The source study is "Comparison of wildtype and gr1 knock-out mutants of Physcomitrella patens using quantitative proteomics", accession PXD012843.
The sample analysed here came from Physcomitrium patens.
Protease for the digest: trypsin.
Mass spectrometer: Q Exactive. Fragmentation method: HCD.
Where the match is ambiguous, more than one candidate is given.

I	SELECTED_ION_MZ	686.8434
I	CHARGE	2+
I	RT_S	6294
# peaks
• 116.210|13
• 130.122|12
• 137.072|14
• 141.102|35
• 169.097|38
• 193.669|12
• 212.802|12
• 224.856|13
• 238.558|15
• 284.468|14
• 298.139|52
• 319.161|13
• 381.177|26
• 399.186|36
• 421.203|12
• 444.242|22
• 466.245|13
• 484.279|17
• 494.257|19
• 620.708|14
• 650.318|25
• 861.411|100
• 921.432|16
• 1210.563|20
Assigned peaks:
319.161 → y3
650.318 → y6
861.411 → y8
169.097 → b2
298.139 → b3
399.186 → b4
381.177 → b4-H2O
494.257 → b5-H2O
141.102 → a2
Call: PAETIPNPSFGDK (0.99)
Theoretical neutral mass: 1371.6670 Da
Error: +3.8 ppm
Intensity explained: 61%
Backbone bonds with an ion: 6 of 12
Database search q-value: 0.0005
Residues whose order the peaks leave open: P1-A2, P6-N7, P8-F10, G11-K13